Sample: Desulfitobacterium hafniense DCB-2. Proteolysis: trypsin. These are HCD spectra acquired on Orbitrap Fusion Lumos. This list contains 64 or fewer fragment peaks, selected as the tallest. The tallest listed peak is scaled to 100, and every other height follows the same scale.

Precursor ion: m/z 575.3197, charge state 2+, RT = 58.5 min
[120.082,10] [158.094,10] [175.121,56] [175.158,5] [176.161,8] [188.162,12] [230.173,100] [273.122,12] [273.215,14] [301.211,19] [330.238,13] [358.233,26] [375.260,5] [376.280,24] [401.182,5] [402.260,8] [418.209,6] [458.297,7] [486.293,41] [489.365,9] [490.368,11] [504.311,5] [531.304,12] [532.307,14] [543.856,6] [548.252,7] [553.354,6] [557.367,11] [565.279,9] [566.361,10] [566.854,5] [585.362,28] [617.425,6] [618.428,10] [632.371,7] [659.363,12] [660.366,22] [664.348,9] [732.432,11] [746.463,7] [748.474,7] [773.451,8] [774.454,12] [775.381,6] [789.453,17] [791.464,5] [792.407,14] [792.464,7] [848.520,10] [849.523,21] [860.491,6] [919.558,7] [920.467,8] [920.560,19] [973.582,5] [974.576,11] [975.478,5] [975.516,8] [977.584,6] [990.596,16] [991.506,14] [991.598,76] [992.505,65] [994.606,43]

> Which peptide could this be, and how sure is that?
(tmt)-QQVFGADR (prob. 99%)

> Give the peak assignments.
Imm-F (120.082); y1-17 (158.094); y1 (175.121); whole tag (230.173); y2-17 (273.122); a1 (330.238); b1 (358.233); y4-17 (401.182); y4 (418.209); a2 (458.297); b2 (486.293); y5-17 (548.252); a3 (557.367); y5 (565.279); b3 (585.362); y6 (664.348); b4 (732.432); y7-17 (775.381); b5 (789.453); y7 (792.407); b6 (860.491); b7 (975.516)